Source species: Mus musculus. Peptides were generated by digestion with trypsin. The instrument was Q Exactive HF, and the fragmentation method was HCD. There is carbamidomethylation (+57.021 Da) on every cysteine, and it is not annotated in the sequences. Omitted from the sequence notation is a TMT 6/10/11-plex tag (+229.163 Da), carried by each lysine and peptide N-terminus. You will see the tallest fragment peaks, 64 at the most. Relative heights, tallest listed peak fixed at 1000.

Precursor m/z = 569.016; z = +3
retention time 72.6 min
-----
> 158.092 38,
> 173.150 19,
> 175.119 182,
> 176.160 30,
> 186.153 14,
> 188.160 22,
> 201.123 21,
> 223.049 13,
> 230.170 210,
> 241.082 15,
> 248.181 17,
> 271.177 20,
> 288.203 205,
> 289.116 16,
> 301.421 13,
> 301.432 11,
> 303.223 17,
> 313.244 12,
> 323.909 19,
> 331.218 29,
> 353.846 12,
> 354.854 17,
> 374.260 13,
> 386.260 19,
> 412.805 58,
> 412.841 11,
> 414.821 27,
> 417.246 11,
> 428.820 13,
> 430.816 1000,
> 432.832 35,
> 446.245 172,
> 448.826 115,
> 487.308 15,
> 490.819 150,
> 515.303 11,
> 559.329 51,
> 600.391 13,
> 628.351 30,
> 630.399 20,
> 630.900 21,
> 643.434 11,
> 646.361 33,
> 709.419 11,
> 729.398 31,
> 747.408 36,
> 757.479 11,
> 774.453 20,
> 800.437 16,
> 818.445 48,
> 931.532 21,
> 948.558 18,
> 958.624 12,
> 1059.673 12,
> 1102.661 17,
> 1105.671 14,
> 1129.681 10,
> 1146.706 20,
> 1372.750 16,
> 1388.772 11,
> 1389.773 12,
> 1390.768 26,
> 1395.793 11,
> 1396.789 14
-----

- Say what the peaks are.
  158.092	y1-NH3
175.119	y1
230.170	whole tag
271.177	y2-NH3
288.203	y2
303.223	a1
331.218	b1
417.246	y3
446.245	b2
559.329	b3
600.391	internal LKE
628.351	b4-H2O
630.399	y9 2+
630.900	y9 2+ iso1
643.434	internal TALK
646.361	b4
709.419	b9 2+
729.398	b5-H2O
747.408	b5
757.479	y4-NH3
800.437	b6-H2O
818.445	b6
931.532	b7
958.624	y6
1059.673	y7
1129.681	y8-NH3
1146.706	y8

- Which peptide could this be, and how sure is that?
    TDISTALKEIR | firm, 99%

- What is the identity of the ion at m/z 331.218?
  The ion observed at m/z 331.218 is b1. It represents the first residue (T), charge 1+.

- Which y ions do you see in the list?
  y1, y2, y3, y6, y7, y8 and y9.